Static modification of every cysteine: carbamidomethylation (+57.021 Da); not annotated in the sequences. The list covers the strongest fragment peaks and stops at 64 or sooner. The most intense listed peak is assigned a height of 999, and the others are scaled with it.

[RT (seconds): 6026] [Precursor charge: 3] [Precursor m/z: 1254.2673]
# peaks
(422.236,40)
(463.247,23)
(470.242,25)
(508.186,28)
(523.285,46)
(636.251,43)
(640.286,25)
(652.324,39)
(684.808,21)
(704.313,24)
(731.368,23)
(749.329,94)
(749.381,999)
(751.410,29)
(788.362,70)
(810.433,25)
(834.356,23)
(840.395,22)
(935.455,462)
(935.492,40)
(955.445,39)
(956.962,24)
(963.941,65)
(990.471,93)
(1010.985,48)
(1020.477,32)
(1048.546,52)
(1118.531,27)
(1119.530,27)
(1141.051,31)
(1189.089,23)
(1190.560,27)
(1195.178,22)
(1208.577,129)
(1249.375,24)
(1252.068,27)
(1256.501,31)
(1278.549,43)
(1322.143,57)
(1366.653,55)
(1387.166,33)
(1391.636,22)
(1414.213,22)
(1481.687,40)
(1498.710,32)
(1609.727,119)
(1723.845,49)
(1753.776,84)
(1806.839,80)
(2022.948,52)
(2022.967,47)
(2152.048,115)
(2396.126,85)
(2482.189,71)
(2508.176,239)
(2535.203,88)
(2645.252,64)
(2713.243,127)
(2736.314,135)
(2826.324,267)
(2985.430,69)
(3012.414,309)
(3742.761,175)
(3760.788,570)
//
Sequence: M[+15.9949]SICQLGALQCLGQTFTLLQDSACIWPETQFK
Reliability: 99%
Also possible: none in contention
Bond coverage: 18 of 31; Order not shown by the fragments: M1-C4, G7-L9, G13-L19, Q30-K32
Peaks accounted for: 422.24 is y3, 508.19 is b4, 523.29 is y4, 636.25 is b5, 652.32 is y5, 731.37 is y6-H2O, 749.33 is b6, 749.38 is y6, 935.46 is y7, 990.47 is b9, 1048.55 is y8, 1118.53 is b10, 1119.53 is b10 isotope, 1190.56 is y9-H2O, 1208.58 is y9, 1278.55 is b11, 1322.14 is y22²⁺, 1366.65 is y11, 1391.64 is b12, 1481.69 is y12, 1609.73 is y13, 1806.84 is b16-H2O, 2152.05 is b19, 2482.19 is b22, 2535.20 is b23-H2O, 2713.24 is b24, 2826.32 is b25, 3012.41 is b26, 3760.79 is precursor

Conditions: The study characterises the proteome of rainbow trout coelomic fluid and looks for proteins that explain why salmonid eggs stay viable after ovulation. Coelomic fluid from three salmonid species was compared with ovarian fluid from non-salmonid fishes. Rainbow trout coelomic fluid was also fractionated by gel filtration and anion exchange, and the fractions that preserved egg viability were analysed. Protease for the digest: trypsin. MS/MS acquired on timsTOF Pro.